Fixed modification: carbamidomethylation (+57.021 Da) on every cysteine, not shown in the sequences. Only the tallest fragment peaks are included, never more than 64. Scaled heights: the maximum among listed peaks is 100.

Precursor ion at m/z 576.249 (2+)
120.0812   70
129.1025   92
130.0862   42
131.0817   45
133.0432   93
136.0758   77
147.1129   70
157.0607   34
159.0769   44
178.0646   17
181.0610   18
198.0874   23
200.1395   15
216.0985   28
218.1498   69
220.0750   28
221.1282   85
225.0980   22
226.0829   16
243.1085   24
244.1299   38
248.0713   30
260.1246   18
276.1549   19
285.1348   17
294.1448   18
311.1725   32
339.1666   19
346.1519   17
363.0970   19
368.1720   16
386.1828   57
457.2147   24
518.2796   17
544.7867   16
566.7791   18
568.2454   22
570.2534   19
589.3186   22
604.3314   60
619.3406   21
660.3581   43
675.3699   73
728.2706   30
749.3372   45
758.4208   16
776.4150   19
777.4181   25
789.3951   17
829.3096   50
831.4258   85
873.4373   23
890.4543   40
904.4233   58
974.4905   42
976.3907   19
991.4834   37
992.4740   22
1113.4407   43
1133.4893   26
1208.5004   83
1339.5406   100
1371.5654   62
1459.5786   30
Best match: CSDEAALEEK (prob. 0.99)
PTMs: only the fixed ones | Molecular formula: C45H74N12O21S | Calculated monoisotopic mass: 1150.4812 Da | Intensity explained: 23% | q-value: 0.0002 | From protein: LIM zinc-binding domain-containing protein (NEMVEDRAFT_v1g164443, A7RZ98) | Residues: 260-269 | Species: Nematostella vectensis | Precursor neutral mass: 1150.483 Da | Order not shown by the fragments: C1-S2, L7-E8
Ion assignments:
a1: 133.0432
y1-H2O: 129.1025
y1: 147.1129
y8: 904.4233
y6: 660.3581
y1-NH3: 130.0862
b2: 248.0713
a2: 220.0750
y5: 589.3186
b3: 363.0970
y2: 276.1549
y4: 518.2796
y7: 789.3951

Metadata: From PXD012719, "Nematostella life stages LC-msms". The sample was taken from Nematostella vectensis. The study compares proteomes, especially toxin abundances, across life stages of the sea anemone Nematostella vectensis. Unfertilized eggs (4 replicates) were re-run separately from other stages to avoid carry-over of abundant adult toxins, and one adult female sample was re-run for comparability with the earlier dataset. Digest: trypsin. Analysis was carried out on Q Exactive. Peaks come from MaxQuant's processed lists, in which most multiply charged fragments are given as 1+.